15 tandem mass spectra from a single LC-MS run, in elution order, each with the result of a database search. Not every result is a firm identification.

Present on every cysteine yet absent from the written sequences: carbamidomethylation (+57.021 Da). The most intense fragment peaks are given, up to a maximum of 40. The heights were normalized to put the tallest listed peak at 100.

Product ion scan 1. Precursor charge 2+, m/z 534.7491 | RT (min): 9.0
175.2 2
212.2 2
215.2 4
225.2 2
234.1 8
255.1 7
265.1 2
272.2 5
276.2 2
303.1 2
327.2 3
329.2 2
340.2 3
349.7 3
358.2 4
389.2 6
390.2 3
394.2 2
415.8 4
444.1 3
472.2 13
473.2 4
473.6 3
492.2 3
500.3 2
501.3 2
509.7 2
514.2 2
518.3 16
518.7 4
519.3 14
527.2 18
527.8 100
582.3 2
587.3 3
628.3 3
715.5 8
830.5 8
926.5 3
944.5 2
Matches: no reliable match

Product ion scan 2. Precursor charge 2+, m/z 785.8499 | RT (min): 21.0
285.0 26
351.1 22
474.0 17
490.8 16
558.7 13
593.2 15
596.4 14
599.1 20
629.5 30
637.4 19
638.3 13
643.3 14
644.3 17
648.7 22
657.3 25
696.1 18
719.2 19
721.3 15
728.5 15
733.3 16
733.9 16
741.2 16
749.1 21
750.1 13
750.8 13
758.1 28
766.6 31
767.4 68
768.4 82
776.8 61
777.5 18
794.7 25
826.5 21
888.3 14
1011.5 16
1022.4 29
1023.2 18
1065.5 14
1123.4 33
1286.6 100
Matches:
1. NAVYTCSGPCKGEK - 55%
Fragment annotation: [(1022.4, "y9"), (1123.4, "y10"), (1286.6, "y11"), (285.0, "b3"), (776.8, "precursor-H2O++"), (1023.2, "y9 isotope")]

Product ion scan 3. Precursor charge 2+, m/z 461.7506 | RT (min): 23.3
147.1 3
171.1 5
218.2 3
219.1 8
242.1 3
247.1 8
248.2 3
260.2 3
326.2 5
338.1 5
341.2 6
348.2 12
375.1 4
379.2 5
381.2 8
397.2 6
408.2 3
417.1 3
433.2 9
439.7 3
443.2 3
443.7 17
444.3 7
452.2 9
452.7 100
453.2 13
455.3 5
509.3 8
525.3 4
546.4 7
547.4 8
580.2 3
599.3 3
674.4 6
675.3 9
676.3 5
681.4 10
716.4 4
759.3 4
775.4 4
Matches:
1. QITAQYAK - 98%
Fragment annotation: [(147.1, "y1"), (218.2, "y2"), (381.2, "y3"), (509.3, "y4"), (580.2, "y5"), (681.4, "y6"), (341.2, "y6++"), (242.1, "b2"), (326.2, "b3-NH3"), (397.2, "b4-NH3"), (525.3, "b5-NH3"), (759.3, "b7-NH3"), (452.7, "precursor-H2O++")]

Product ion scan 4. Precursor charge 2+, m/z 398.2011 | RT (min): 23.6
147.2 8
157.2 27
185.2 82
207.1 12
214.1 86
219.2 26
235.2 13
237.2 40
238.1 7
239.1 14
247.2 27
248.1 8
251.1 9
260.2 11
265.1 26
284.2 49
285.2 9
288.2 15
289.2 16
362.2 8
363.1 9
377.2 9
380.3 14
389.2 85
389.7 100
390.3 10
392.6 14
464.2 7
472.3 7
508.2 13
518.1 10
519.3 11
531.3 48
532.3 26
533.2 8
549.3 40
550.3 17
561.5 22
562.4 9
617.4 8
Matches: unassigned

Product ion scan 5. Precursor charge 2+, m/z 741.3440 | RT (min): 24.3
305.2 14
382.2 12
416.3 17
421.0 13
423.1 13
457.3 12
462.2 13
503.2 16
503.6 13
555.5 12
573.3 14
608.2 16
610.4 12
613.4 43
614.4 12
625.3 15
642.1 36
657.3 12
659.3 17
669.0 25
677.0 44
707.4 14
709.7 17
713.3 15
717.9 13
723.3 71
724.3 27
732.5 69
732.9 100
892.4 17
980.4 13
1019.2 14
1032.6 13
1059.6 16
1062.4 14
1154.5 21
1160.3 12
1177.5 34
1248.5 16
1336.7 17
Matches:
1. ERFPEGASSSEASK - 40%
Fragment annotation: [(305.2, "y3"), (608.2, "y6"), (677.0, "y13++"), (659.3, "b5"), (1177.5, "b11"), (1248.5, "b12"), (503.2, "y5-H2O"), (416.3, "b3-NH3 or y4-H2O"), (732.5, "precursor-H2O++")]

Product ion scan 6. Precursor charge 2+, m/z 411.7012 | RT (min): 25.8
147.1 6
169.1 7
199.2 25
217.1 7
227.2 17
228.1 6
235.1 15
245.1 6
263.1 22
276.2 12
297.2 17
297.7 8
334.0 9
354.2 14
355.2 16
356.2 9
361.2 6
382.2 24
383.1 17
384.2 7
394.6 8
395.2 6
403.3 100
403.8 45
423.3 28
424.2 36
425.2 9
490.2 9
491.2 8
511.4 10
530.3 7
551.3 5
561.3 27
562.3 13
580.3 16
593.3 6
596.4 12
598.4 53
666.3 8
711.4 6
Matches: no peptide assigned

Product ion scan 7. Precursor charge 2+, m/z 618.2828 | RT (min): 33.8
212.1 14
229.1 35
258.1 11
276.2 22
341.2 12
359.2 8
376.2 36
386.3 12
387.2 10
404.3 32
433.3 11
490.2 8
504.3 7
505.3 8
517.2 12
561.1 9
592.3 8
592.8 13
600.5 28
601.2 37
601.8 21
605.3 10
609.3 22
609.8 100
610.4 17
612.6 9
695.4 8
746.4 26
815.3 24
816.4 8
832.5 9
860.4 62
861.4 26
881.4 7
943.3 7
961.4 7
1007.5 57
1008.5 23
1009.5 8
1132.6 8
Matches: not identified

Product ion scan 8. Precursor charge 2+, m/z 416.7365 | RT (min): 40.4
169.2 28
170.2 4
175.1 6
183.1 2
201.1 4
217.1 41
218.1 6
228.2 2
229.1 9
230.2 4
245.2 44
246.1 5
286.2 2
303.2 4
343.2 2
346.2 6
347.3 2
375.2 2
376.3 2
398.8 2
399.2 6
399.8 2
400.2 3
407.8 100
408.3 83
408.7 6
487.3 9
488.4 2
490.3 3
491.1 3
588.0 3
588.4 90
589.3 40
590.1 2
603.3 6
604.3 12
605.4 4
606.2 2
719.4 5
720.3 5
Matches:
1. LMTALQR - 80%
Fragment annotation: [(175.1, "y1"), (303.2, "y2"), (487.3, "y4"), (588.4, "y5"), (719.4, "y6"), (245.2, "b2"), (346.2, "b3"), (217.1, "a2"), (407.8, "precursor-H2O++"), (488.4, "y4 isotope"), (589.3, "y5 isotope")]

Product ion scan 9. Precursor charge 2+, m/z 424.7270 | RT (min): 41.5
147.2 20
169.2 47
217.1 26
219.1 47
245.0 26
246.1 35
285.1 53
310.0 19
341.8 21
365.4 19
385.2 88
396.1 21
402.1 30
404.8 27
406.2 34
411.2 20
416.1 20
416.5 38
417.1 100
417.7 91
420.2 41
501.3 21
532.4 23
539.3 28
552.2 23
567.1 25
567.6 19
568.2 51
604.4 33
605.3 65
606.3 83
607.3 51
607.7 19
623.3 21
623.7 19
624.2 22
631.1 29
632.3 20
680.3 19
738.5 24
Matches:
1. APLEAGYK - 60%
Fragment annotation: [(147.2, "y1"), (310.0, "y2"), (567.1, "y5"), (680.3, "y6"), (169.2, "b2"), (411.2, "b4"), (539.3, "b6"), (416.5, "precursor-NH3++")]

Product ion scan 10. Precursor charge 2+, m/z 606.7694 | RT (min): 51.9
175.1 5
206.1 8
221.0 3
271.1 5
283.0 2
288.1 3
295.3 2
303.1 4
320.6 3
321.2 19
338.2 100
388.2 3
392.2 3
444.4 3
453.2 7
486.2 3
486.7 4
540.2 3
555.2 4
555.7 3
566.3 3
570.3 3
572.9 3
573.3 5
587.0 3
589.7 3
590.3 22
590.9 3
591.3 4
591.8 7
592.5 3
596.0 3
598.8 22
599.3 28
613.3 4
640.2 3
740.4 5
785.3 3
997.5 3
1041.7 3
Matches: unknown

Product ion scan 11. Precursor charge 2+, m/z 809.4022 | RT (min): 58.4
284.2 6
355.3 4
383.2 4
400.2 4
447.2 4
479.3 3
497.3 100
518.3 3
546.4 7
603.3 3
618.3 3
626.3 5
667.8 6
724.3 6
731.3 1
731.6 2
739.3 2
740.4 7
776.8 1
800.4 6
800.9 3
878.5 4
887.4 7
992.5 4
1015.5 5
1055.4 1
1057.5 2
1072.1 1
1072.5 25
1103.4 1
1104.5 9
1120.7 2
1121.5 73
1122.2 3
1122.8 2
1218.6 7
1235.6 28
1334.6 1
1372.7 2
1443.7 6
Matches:
1. MLSSSPHFSDLLQR - 65%
Fragment annotation: [(878.5, "y7"), (1015.5, "y8"), (603.3, "b6"), (740.4, "b7"), (887.4, "b8"), (1443.7, "b13"), (626.3, "y5-H2O"), (1072.5, "b10-NH3"), (800.4, "precursor-H2O++")]

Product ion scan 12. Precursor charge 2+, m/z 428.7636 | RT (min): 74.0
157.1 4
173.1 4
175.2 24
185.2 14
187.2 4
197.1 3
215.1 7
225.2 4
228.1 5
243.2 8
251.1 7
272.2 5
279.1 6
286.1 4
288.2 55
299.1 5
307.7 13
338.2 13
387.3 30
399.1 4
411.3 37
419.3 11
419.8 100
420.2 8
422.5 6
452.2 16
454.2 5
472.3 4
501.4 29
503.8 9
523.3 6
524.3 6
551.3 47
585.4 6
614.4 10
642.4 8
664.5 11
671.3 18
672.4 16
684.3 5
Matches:
1. ELLNVLR - 85%
Fragment annotation: [(175.2, "y1"), (288.2, "y2"), (387.3, "y3"), (501.4, "y4"), (614.4, "y5"), (307.7, "y5++"), (243.2, "b2"), (157.1, "y1-H2O"), (225.2, "b2-H2O"), (338.2, "b3-H2O"), (452.2, "b4-H2O"), (551.3, "b5-H2O"), (664.5, "b6-H2O"), (215.1, "a2"), (419.8, "precursor-H2O++")]

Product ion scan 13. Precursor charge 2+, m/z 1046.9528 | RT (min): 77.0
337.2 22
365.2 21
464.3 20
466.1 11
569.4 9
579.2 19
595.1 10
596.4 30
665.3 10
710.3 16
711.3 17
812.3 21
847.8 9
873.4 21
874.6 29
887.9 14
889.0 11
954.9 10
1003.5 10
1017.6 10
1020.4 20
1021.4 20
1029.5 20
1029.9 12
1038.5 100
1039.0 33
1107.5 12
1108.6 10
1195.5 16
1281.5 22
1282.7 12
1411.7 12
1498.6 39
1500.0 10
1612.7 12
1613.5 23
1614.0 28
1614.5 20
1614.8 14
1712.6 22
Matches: no confident match

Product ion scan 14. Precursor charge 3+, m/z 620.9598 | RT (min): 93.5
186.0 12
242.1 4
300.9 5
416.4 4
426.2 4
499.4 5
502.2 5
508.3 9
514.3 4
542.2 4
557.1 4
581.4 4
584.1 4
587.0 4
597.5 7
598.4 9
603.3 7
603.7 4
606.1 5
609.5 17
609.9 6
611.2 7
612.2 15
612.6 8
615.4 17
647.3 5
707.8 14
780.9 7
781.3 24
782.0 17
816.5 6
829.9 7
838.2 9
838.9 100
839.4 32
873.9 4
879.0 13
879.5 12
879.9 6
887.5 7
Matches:
1. NADFTDAYIGDFDLRK - 90%
Source protein: Pentapeptide repeat-containing protein (AB1Y20_009501, A0AB34K2C4)
Protein positions: 162-177
Fragment annotation: [(416.4, "y3"), (707.8, "y12++"), (781.3, "y13++"), (838.9, "y14++"), (873.9, "y15++"), (186.0, "b2"), (300.9, "b3"), (514.3, "y4-NH3"), (647.3, "b6-NH3"), (615.4, "precursor-H2O+++")]

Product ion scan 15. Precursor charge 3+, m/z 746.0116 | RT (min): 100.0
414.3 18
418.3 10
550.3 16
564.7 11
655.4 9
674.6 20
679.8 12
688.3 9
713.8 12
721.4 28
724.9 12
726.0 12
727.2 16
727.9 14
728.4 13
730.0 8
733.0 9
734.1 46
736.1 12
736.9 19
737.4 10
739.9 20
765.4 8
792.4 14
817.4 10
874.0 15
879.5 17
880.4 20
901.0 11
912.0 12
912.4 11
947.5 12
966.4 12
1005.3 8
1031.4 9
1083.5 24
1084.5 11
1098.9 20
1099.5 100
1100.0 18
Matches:
1. CPIGVQWGDSEQSAMTALASK - 90%
Source protein: Glycoside hydrolase family 5 domain-containing protein (AB1Y20_007968, A0AB34IT18)
Protein positions: 450-470
Fragment annotation: [(418.3, "y4"), (721.4, "y7"), (792.4, "y8"), (879.5, "y9"), (655.4, "b6"), (966.4, "b18++"), (880.4, "b8-H2O"), (901.0, "b17-H2O++")]

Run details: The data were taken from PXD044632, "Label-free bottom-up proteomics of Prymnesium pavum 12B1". Origin (species): Prymnesium parvum. Conditions of this sample: strain: 12B1; material: lyophilized cell pellet; extract: tryptic peptides (urea/SDS lysate). The proteins had been digested by trypsin. The instrument in this experiment was Orbitrap Fusion; ions were fragmented by CID. Fragments were measured at unit resolution, so match them within 0.5 m/z.